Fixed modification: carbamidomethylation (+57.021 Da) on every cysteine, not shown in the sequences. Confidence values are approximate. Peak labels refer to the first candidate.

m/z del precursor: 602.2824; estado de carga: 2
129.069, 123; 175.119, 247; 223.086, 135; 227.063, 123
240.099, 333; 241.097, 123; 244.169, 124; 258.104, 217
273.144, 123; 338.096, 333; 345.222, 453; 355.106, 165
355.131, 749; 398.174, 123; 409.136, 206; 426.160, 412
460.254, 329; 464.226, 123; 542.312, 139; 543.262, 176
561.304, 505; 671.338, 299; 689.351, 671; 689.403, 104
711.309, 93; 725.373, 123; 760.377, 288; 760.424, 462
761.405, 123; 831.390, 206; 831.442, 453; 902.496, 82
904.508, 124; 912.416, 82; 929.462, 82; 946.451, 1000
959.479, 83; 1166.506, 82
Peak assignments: 175.119 [y1], 345.222 [y3], 460.254 [y4], 561.304 [y5], 689.351 [y6], 831.442 [y8], 946.451 [y9], 258.104 [b2], 671.338 [y6-18], 240.099 [b2-18], 355.131 [b3-18], 426.160 [b4-18]
Plausible peptides:
* EQDAAQTDGLR [99%]
Elemental formula: C47H78N16O21; Monoisotopic mass: 1202.5527 Da; Error: -2.1 ppm; Share of listed intensity explained: 59%; Bond coverage: 7 of 10; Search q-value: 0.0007; Taxon: Homo sapiens; Neutral mass: 1202.550 Da; Residues the ladder does not order: E1-Q2, G9-L10

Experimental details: Sample species: Homo sapiens. Proteins were cut into peptides with trypsin. Instrument = TripleTOF 5600.